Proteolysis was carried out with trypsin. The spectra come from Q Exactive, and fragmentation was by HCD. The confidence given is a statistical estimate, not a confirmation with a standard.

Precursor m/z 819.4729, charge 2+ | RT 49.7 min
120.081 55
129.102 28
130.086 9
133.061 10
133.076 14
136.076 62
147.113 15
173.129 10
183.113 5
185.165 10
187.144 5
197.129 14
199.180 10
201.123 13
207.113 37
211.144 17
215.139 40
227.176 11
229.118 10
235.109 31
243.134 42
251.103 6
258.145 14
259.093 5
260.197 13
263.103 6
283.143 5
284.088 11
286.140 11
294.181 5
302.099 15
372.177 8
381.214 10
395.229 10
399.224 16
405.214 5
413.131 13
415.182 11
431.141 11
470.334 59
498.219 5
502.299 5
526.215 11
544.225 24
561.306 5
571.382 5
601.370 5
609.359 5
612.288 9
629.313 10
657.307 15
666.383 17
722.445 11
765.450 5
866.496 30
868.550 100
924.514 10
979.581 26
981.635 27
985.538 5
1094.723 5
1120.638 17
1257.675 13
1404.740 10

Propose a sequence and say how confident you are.
IEEGDIIPSLTPLIK (prob. 99%)

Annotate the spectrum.
- y1, 147.113
- y2, 260.197
- y4, 470.334
- y5, 571.382
- y8, 868.550
- y9, 981.635
- y10, 1094.723
- b2, 243.134
- b3, 372.177
- b5, 544.225
- b6, 657.307
- y1-H2O, 129.102
- y1-NH3, 130.086
- b5-H2O, 526.215
- a2, 215.139
- a6, 629.313
- internal-EGD-H2O, 284.088
- internal-GDI, 286.140
- internal-EGD, 302.099
- internal-GDII, 399.224
- internal-EGDI, 415.182
- internal-EEGD, 431.141
- internal-PSLTPL, 609.359

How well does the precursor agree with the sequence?
Calculation gives m/z 819.4716, hence an error of +1.5 ppm.

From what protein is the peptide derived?
Helix-turn-helix domain-containing protein (HA285_04210, A0A7J4MVZ3, Methanothermobacter thermautotrophicus), residues 38 to 52.

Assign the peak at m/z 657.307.
You are looking at b6 at m/z 657.307, which corresponds to the first 6 residues (IEEGDI), charge 1+.